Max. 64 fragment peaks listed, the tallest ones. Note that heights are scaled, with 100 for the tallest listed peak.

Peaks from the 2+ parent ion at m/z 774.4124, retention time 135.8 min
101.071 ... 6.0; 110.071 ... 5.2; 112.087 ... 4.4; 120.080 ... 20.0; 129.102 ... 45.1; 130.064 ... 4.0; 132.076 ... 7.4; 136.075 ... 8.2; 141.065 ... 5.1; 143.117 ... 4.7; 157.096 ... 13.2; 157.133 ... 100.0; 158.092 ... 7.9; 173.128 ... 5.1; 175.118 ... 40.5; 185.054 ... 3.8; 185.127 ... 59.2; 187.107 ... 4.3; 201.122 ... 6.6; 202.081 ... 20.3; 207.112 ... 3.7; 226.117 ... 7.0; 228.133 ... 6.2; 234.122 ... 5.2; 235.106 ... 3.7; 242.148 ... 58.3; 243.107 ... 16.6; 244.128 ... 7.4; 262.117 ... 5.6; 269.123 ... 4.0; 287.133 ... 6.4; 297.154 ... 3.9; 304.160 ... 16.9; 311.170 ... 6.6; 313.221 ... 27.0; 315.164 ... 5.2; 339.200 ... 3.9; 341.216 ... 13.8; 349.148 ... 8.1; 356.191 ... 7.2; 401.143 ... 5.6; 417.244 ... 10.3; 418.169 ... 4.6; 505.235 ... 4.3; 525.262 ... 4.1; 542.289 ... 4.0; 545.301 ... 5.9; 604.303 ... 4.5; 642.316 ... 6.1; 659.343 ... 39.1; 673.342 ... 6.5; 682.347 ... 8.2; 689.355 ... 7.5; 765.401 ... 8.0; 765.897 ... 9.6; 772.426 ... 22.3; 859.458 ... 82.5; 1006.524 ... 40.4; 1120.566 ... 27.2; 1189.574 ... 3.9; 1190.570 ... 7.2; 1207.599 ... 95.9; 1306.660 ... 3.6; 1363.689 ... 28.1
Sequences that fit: {"AIGVSNFSINQIER": "secure"}
Calculated mass: 1546.8104 Da
Bond coverage: 12 of 13
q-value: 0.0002
Observed mass: 1546.810 Da
Peak annotations:
ion	m/z
y1	175.12
y2	304.16
y3	417.24
y4	545.30
y5	659.34
y6	772.43
y7	859.46
y8	1006.52
y9	1120.57
y10	1207.60
y10^2+	604.30
y11	1306.66
y12	1363.69
y12^2+	682.35
b2	185.13
b3	242.15
b4	341.22
b6	542.29
b7	689.36
y1-NH3	158.09
y2-NH3	287.13
y5-NH3	642.32
y10-NH3	1190.57
y12-H2O^2+	673.34
b6-NH3	525.26
a2	157.13
a4	313.22
prec-H2O^2+	765.40
prec-NH3^2+	765.90
int. GV-CO	129.10
int. GV	157.10
int. SI-CO	173.13
int. VS	187.11
int. SI	201.12
int. SN	202.08
int. FS-CO	207.11
int. GVS-H2O	226.12
int. IN	228.13
int. NF-CO	234.12
int. FS	235.11
int. NQ	243.11
int. GVS	244.13
int. NF	262.12
int. SIN-H2O	297.15
int. SIN	315.16
int. SNF	349.15
int. INQ	356.19
Imm-Q	101.07
Imm-R-NH3	112.09
Imm-F	120.08

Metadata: Sample organism: Brugia malayi. The sample: material: whole worms; time: adult male; treatment: PNGase F deglycosylation in 18O water; extract: total tryptic peptides (no enrichment). Enzyme used for proteolysis: trypsin. The data come from Q Exactive.